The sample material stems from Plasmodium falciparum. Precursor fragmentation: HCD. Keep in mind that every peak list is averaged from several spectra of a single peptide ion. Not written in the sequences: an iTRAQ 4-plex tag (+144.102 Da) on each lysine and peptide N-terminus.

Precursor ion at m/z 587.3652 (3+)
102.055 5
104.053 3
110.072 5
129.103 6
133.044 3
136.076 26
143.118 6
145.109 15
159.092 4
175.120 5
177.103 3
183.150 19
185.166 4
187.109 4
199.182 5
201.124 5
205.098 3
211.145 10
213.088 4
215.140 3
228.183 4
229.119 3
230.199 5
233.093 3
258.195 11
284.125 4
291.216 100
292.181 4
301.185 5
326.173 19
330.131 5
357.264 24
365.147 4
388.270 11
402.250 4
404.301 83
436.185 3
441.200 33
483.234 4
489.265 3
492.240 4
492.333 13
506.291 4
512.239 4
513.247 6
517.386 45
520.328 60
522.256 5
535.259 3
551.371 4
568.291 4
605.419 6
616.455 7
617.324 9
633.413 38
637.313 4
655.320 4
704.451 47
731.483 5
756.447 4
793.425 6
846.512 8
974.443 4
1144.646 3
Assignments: 291.22: y1 +K | 404.30: y2 +I | 517.39: y3 +I | 616.46: y4 +V | 731.48: y5 +D | 846.51: y6 +D | 258.20: b1 +I | 357.26: b2 +V | 520.33: b3 +Y | 633.41: b4 +I | 704.45: b5 +A | 1144.65: b9 | 230.20: a1 | 492.33: a3 | 605.42: a4 | 183.15: internal PL-CO | 201.12: internal LD-CO | 211.15: internal PL | 229.12: internal LD | 326.17: internal PLD | 330.13: internal DDV | 441.20: internal PLDD | 136.08: immonium Y | 145.11: cleaved tag
Match: IVYIAPLDDVIIK 0.99
Modifications: only the fixed ones | Molecular formula: C79[13C]6H142N16[15N]2O21 | Calculated monoisotopic mass: 1759.0739 Da | Bond coverage: 11 of 12 | Order taken from the database: P6-L7